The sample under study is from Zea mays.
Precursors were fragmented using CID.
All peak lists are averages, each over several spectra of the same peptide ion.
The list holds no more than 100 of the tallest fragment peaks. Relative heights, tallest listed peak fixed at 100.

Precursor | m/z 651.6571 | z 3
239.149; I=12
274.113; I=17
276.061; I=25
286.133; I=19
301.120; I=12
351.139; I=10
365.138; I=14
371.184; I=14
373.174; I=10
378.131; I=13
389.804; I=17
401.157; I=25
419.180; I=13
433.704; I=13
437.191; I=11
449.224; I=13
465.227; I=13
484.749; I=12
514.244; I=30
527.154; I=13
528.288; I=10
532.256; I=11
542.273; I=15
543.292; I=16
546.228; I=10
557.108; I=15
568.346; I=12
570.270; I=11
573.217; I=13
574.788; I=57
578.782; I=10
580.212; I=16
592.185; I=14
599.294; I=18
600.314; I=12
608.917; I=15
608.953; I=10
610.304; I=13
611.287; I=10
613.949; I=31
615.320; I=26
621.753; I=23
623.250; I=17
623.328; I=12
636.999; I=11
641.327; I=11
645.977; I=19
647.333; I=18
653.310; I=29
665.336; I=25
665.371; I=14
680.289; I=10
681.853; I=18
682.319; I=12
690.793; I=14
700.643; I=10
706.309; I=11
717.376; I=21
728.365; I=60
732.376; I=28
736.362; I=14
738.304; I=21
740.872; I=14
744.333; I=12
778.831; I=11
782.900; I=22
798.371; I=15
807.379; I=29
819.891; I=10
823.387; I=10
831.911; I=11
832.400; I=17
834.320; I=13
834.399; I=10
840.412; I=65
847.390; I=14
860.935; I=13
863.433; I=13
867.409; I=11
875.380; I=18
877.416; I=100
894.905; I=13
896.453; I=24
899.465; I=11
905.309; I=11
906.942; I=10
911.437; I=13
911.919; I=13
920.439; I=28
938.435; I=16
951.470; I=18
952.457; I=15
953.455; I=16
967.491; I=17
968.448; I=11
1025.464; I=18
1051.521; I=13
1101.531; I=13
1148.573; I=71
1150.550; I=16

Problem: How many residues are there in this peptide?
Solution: The peptide has 17 residues.

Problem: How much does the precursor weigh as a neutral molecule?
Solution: 1951.949 Da, where the mass equals 3 times (m/z − 1.00728).

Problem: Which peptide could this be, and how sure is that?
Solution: IC[Carbamidomethyl]DTTTLPLAMHHLSDK
P(correct): 0.99
Runners-up: none close

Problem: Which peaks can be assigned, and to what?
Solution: 1148.57 -> y10, 840.41 -> y15²⁺, 574.79 -> y10²⁺, 613.95 -> y16³⁺, 732.38 -> y13²⁺, 782.90 -> y14²⁺, 645.98 -> precursor-NH3³⁺, 681.85 -> y12²⁺, 938.44 -> y8, 736.36 -> y6, 911.92 -> y16-NH3²⁺, 894.91 -> b16-H2O²⁺, 1051.52 -> y9, 867.41 -> y7